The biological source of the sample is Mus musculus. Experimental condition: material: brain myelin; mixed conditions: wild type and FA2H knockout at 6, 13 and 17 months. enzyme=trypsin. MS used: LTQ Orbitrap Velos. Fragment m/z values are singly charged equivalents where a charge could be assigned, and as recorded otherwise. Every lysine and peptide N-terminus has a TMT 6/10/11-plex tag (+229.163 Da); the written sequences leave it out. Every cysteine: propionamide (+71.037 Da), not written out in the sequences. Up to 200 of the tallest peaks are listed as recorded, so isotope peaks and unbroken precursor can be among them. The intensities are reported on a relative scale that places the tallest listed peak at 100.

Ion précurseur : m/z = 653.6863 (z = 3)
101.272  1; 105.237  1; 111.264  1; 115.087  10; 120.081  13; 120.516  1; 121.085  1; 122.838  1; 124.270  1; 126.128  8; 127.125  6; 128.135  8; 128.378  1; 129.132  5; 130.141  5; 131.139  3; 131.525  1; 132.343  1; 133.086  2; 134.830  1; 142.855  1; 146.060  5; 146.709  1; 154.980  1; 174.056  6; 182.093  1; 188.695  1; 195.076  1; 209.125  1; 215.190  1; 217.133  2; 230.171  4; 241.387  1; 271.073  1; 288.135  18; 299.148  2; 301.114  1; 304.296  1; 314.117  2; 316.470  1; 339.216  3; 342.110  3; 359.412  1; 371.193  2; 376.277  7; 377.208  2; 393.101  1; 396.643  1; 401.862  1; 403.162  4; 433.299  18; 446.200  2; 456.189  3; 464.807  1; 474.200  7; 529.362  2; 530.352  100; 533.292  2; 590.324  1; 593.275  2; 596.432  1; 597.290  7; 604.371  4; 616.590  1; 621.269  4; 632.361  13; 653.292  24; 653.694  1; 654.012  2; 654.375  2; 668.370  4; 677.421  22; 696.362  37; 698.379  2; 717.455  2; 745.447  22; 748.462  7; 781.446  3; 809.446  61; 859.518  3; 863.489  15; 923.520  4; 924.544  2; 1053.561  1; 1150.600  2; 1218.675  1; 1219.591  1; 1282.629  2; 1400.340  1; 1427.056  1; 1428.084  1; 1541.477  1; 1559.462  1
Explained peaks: nothing assigned
Ranking: not identified